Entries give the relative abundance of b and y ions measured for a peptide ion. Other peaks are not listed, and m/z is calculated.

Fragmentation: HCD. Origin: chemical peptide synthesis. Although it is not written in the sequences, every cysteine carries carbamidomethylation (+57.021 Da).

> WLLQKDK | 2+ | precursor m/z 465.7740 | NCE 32
147.113 212 y1+
262.140 148 y2+
300.171 224 b2+
316.192 27 y5++
372.734 21 y6++
390.235 280 y3+
518.293 175 y4+
631.377 999 y5+
744.461 518 y6+

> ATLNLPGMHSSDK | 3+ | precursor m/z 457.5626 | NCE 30
147.113 162 y1+
173.092 216 b2+
262.140 11 y2+
287.135 14 y5++
352.655 12 y6++
381.166 42 y7++
429.692 896 y8++
436.204 95 y4+
486.234 174 y9++
543.256 43 y10++
573.263 101 y5+
599.798 40 y11++
704.303 42 y6+
858.377 999 y8+
971.461 68 y9+
1085.504 12 y10+

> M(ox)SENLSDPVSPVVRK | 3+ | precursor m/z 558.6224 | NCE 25
147.113 15 y1+
235.075 183 b2+
299.705 282 y5++
303.214 24 y2+
343.221 405 y6++
364.117 94 b3+
392.756 10 y7++
402.282 29 y3+
441.282 999 y8++
478.160 87 b4+
498.795 152 y9++
501.351 42 y4+
542.311 403 y10++
591.244 173 b5+
598.404 638 y5+
598.854 185 y11++
655.875 351 y12++
678.276 44 b6+
685.436 822 y6+
720.396 349 y13++
763.912 270 y14++
784.504 77 y7+
793.303 472 b7+
881.557 151 y8+
890.356 37 b8+
989.424 75 b9+
996.584 37 y9+
1076.456 23 b10+
1083.616 22 y10+

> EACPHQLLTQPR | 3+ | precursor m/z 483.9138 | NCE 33
175.119 177 y1+
201.087 41 b2+
272.172 359 y2+
361.118 15 b3+
400.230 209 y3+
496.785 388 y8++
501.278 999 y4+
545.312 286 y9++
595.229 24 b5+
614.362 356 y5+
625.327 59 y10++
660.846 25 y11++
727.446 242 y6+
855.505 343 y7+
992.564 45 y8+